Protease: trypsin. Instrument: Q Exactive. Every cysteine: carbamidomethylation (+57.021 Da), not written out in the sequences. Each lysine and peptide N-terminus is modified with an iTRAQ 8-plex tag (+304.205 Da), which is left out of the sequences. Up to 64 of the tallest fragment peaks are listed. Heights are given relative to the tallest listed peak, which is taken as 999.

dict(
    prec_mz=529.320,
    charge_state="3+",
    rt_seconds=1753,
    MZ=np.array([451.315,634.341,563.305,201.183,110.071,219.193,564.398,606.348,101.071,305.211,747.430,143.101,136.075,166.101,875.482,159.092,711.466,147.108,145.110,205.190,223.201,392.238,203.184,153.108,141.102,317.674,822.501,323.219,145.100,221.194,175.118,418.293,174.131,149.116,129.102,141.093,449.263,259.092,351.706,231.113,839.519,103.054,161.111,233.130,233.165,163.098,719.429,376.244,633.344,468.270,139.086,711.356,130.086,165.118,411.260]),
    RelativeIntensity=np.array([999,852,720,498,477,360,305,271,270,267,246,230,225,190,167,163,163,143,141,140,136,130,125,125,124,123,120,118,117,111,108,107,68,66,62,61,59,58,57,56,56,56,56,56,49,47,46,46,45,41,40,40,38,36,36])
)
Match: SGNAIQFIK
Confidence: very high
Could also be: none
Mods: only the fixed ones; Chemical formula: C58[13C]14H120N18[15N]2O19; Share of listed intensity explained: 49%; Cleavages seen: 8 of 8; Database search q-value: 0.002; Precursor neutral mass: 1584.938 Da
Peak labels:
ion	m/z
imm. Q	101.071
whole tag	305.211
b1	392.238
b2	449.263
y1	451.315
b3	563.305
y2	564.398
a4	606.348
b4	634.341
y3	711.466
a5	719.429
b5	747.430
y4-NH3	822.501
y4	839.519
b6	875.482